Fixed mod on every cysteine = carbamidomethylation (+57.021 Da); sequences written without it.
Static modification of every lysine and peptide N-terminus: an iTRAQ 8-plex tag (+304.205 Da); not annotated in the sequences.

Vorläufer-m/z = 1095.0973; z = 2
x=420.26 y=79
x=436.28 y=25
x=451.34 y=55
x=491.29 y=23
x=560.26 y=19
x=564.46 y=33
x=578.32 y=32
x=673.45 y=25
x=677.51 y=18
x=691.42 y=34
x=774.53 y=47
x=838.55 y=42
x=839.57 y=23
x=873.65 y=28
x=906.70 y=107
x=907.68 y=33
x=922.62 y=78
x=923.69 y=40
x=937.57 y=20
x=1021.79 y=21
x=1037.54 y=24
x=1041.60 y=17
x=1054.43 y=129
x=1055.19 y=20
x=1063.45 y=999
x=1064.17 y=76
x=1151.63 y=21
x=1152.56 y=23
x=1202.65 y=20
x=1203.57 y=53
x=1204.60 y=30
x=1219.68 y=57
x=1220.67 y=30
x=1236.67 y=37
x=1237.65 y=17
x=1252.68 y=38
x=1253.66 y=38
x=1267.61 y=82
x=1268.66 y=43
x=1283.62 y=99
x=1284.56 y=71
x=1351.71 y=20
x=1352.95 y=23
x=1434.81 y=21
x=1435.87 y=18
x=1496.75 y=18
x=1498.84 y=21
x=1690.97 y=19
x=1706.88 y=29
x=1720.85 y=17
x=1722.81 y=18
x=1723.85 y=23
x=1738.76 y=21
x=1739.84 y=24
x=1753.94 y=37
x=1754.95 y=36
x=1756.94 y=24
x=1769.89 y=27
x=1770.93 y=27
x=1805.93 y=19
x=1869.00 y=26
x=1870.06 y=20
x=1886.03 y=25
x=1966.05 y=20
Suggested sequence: DASLM(+31.99)VTNDGATILK
Estimated confidence: fairly high
Molecular formula: C79[13C]14H161N23[15N]2O32S
Monoisotopic mass: 2188.1871 Da
Intensity explained: 33%
Cleavages seen: 10 of 14
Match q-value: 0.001
Protein match: T-complex protein 1 subunit beta (Cct2, Q5XIM9)
Precursor neutral mass: 2188.180 Da
Order not shown by the fragments: M5-V6, N8-D9, G10-T12
Fragment assignments: b1+ at 420.26 | y1+ at 451.34 | b2+ at 491.29 | b3-H2O+ at 560.26 | y2+ at 564.46 | b3+ at 578.32 | b4-H2O+ at 673.45 | y3+ at 677.51 | b4+ at 691.42 | y6+ at 906.70 | y6+ isotope at 907.68 | b7-NH3+ at 1037.54 | b7+ at 1054.43 | b8-NH3+ at 1151.63 | y9-NH3+ at 1219.68 | y9-NH3+ isotope at 1220.67 | y9+ at 1236.67 | y9+ isotope at 1237.65 | b9+ at 1283.62 | b9+ isotope at 1284.56 | y11+ at 1498.84 | b14-H2O+ at 1720.85 | b14+ at 1738.76 | b14+ isotope at 1739.84 | y14+ at 1769.89 | y14+ isotope at 1770.93

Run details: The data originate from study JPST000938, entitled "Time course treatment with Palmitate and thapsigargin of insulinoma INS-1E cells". The sample derives from Rattus rattus. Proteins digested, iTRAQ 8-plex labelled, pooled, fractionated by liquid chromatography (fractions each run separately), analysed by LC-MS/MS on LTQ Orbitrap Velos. The sample: material: INS-1E insulinoma cells; strain: INS-1E. Proteins were subjected to digestion with trypsin. These are CID spectra acquired on LTQ Orbitrap Velos. Expect fragment mass errors of up to 0.5 m/z.